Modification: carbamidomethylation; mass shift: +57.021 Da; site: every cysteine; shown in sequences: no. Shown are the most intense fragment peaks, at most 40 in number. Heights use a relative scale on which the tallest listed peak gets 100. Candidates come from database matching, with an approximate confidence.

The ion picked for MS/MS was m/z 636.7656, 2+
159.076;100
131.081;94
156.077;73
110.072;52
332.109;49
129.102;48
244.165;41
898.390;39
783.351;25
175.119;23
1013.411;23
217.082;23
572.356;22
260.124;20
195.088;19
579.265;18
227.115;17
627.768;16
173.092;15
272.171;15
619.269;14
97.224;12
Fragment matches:
mz,ion
110.072,Imm-H
131.081,a2+
156.077,y1+
159.076,b2+
173.092,internal AT
217.082,internal TD
227.115,y2+
260.124,b3+
332.109,internal TDD
579.265,y6+
627.768,precursor-H2O++
783.351,y8+
898.390,y9+
1013.411,y10+
Best candidate: SATDDFGGSHAAH
How sure: near certain, 99%
Runners-up: nothing close
Precursor error: -0.0 ppm | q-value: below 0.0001 | From protein: Cation efflux system protein CusB (MXAN_0989, Q1DDM3) | Position in protein: 381-393 | Protein's organism: Myxococcus xanthus | Residues the ladder does not order: S1-A2, F6-G7, G8-A11

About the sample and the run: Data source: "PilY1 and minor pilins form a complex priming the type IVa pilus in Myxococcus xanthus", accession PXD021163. Biological source: Myxococcus xanthus DK 1622. Sample details: strain: DK1622 derivative. Enzyme used for proteolysis: trypsin. Instrument: Q Exactive.